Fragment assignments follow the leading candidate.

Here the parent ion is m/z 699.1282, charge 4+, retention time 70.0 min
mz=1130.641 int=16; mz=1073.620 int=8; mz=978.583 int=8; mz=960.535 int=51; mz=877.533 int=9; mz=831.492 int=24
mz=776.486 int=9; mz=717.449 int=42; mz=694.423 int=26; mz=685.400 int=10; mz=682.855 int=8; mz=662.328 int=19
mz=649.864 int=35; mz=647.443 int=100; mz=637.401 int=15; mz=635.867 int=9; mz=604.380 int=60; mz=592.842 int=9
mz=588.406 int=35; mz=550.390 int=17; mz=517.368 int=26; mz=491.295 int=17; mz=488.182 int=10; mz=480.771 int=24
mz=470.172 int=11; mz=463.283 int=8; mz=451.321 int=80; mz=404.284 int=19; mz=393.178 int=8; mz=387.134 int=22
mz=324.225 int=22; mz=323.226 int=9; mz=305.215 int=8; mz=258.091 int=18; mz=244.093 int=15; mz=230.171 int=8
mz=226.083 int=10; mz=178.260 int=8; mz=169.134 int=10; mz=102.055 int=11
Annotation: 647.443: y3; 451.321: y1; 960.535: b6; 717.449: b4; 588.406: b3; 517.368: b2; 831.492: b5; 387.134: internal EPC[+57.0215]; 324.225: y3^2; 404.284: b1; 258.091: internal PC[+57.0215]; 550.390: y2; 1130.641: b8; 244.093: internal EN; 102.055: E immonium; 488.182: internal PC[+57.0215]ET; 226.083: internal EN-H2O; 877.533: y5; 776.486: y4; 305.215: whole tag; 682.855: y9^2; 978.583: y6; 1073.620: b7
Candidate peptides:
1) [+304.2071]-VLAENEIGIGEPC[+57.0215]ETTEPVK[+304.2071] - very high, 99%
Modifications: a TMTpro tag on the N-terminus, carbamidomethylation on C13 and a TMTpro tag on K20 | Explained intensity: 67% | Cleavages seen: 15 of 19 | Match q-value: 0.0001 | From protein: Titin (Ttn, A2ASS6) | Order not fixed by the main ion series: I9-E11, P12-E14

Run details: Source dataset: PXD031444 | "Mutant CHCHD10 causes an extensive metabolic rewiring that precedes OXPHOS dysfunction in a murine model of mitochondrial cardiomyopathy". The specimen is from Mus musculus. The sample: material: heart. Peptides were generated by digestion with trypsin. Tandem mass spectra were obtained on Orbitrap Fusion Lumos by means of HCD fragmentation.